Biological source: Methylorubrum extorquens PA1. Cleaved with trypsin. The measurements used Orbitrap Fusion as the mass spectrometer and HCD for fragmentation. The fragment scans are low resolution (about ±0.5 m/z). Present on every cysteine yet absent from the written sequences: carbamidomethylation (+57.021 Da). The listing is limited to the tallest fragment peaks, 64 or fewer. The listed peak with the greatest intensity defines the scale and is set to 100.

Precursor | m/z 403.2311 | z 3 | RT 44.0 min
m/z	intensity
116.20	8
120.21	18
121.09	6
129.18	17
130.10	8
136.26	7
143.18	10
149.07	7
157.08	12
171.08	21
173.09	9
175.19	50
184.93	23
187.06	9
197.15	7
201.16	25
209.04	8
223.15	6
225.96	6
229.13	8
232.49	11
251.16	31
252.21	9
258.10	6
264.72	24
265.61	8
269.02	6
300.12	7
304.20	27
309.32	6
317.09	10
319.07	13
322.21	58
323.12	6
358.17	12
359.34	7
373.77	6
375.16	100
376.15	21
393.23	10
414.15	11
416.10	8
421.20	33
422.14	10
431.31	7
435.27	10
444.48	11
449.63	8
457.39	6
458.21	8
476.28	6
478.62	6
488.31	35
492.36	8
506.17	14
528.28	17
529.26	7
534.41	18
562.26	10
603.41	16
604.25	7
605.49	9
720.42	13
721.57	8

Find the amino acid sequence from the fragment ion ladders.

The neutral mass is 1206.671 Da for the 3+ precursor at m/z 403.2311.

y ladder as read from the C-terminus, with water plus a proton (19.018) as the base:
y1 175.19: +156.17 = R
y2 304.20: +129.01 = E
y3 375.16: +70.96 = A
y4 488.31: +113.15 = L/I
y5 603.41: +115.10 = D
Last y ion to whole peptide (MH+): 604.27 = an unassigned stretch

b ions read from the N-terminal end; the starting point is a proton (1.007):
b2 251.16: +250.15 = perhaps H + L/I, or S + Y (order unknown)
b3 322.21: +71.05 = A
b4 421.20: +98.99 = V
b5 534.41: +113.21 = L/I
b6 605.49: +71.08 = A
b7 720.42: +114.93 = D

What the steps support is <gap 250.15>AVLADLAER; they leave the rest open. I and L are not distinguished.

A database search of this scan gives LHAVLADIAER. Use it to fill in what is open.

- LH: calculated 250.143, observed 250.15
The peptide's calculated mass is 1206.672 Da.

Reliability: confident, 99%
Marked peaks: {"y1-H2O+": 157.08, "y1+": 175.19, "a2+": 223.15, "b2+": 251.16, "y2+": 304.20, "b3+": 322.21, "y3-NH3+": 358.17, "y3+": 375.16, "y3+ M+1": 376.15, "b4+": 421.20, "b4+ M+1": 422.14, "y4+": 488.31, "b5+": 534.41, "y5+": 603.41, "y5+ M+1": 604.25, "b6+": 605.49, "b7+": 720.42}